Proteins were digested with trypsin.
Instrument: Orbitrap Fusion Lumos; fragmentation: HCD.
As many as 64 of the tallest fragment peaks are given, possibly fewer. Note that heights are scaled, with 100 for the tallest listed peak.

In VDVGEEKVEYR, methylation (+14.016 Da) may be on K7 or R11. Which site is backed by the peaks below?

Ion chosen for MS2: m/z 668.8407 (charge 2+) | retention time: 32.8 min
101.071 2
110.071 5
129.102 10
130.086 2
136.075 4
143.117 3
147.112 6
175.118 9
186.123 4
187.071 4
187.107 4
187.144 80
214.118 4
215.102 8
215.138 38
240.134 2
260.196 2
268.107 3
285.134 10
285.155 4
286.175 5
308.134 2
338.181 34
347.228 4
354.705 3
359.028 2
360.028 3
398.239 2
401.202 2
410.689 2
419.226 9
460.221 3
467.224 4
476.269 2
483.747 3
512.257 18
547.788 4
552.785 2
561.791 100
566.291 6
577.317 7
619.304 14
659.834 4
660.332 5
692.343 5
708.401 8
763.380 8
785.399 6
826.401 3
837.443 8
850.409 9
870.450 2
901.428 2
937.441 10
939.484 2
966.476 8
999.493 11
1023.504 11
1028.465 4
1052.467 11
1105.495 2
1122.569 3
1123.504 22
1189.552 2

The residue carrying it is K7: VDVGEEK[Methyl]VEYR. y1 at 175.118, y2 at 338.181 and b9 at 999.493 will fit K7 but will not fit R11.

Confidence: probable, 90%
Peak annotations:
ion	m/z
immonium Y	136.075
y1	175.118
GE internal	187.071
a2	187.107
b2	215.102
a3	286.175
y2	338.181
y5²⁺	354.705
EEK[Methyl] internal	401.202
y6²⁺	419.226
y3	467.224
y7²⁺	483.747
y8²⁺	512.257
y9-H2O²⁺	552.785
y9²⁺	561.791
y4	566.291
y10²⁺	619.304
prec-H2O²⁺	659.834
prec-NH3²⁺	660.332
y5	708.401
y6	837.443
b8	870.450
b9	999.493
y8	1023.504
y9	1122.569